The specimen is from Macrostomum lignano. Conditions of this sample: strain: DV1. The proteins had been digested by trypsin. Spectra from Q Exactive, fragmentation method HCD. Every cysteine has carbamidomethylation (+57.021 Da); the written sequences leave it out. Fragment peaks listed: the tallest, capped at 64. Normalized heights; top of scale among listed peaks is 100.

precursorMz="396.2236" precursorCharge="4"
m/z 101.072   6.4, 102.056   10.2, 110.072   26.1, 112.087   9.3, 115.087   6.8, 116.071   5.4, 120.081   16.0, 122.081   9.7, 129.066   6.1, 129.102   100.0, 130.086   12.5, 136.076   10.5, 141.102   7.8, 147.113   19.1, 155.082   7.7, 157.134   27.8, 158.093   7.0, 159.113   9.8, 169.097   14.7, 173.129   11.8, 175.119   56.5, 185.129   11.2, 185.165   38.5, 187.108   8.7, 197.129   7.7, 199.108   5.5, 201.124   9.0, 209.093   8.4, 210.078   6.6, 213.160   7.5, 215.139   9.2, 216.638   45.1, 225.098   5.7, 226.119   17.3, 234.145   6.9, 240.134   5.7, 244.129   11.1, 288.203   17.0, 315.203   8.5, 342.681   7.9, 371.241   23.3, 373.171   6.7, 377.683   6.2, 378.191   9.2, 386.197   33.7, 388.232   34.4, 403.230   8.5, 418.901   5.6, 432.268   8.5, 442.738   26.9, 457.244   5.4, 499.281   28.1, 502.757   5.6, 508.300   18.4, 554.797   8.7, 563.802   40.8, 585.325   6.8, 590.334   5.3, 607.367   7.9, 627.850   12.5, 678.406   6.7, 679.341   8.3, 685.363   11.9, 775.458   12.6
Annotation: 102.056 -> immonium E | 110.072 -> immonium H | 112.087 -> immonium R-NH3 | 158.093 -> y1-NH3 | 175.119 -> y1 | 185.165 -> a2 | 213.160 -> b2 | 216.638 -> y3++ | 342.681 -> y5++ | 373.171 -> int(DKE) | 377.683 -> y6-NH3++ | 386.197 -> y6++ | 418.901 -> y10+++ | 432.268 -> y3 | 442.738 -> y7++ | 457.244 -> y11+++ | 499.281 -> y8++ | 554.797 -> y9-H2O++ | 563.802 -> y9++ | 585.325 -> b5 | 627.850 -> y10++ | 685.363 -> y11++
Top candidate: LVDKEIISHDTRR (prob. 99%)
Calculated monoisotopic mass: 1580.8635 Da; Precursor error: +1.2 ppm; Intensity explained: 43%; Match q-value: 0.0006; Precursor neutral mass: 1580.865 Da; Order taken from the database: L1-V2, H9-D10, T11-R12